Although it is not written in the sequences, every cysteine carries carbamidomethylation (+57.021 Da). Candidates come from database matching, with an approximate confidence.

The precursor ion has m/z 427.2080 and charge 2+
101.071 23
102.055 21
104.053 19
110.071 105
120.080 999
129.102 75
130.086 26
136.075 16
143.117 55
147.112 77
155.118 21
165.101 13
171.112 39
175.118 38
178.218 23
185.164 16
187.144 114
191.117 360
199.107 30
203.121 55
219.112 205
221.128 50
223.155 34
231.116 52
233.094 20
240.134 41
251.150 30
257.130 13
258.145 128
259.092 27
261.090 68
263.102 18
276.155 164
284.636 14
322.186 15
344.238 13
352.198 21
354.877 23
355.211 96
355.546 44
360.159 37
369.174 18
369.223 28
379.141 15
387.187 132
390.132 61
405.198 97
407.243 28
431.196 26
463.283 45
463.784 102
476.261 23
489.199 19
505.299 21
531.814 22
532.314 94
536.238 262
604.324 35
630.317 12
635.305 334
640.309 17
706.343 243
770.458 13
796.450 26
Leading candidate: FAVMEEK (0.99)
Molecular formula: C38H60N8O12S
Calculated monoisotopic mass: 852.4051 Da
Precursor error: -4.3 ppm
Bonds covered: 6 of 6
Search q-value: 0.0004
Protein match: Cytochrome P450 4V2 (CYP4V2, Q6ZWL3)
Location: 472-478
Precursor neutral mass: 852.401 Da
Assignments: {"imm E": 102.055, "imm M": 104.053, "imm F": 120.080, "y1-H2O": 129.102, "y1-NH3": 130.086, "internal-AV-CO": 143.117, "y1": 147.112, "internal-AV": 171.112, "a2": 191.117, "internal-VM-CO": 203.121, "b2": 219.112, "internal-VM": 231.116, "internal-ME-CO": 233.094, "y2-H2O": 258.145, "internal-EE": 259.092, "internal-ME": 261.090, "y2": 276.155, "internal-VME": 360.159, "y3-H2O": 387.187, "internal-MEE": 390.132, "y3": 405.198, "internal-AVME": 431.196, "internal-VMEE": 489.199, "y4": 536.238, "y5": 635.305, "y6": 706.343}

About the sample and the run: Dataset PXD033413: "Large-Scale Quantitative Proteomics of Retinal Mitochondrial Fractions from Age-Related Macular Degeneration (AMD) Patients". Sample origin: Homo sapiens. The sample: material: retinal pigment epithelium, organelle-enriched fraction; clinical group: early AMD (Minnesota Grading System stage 2). Cleavage enzyme: trypsin. Spectrometer: Orbitrap Fusion Lumos.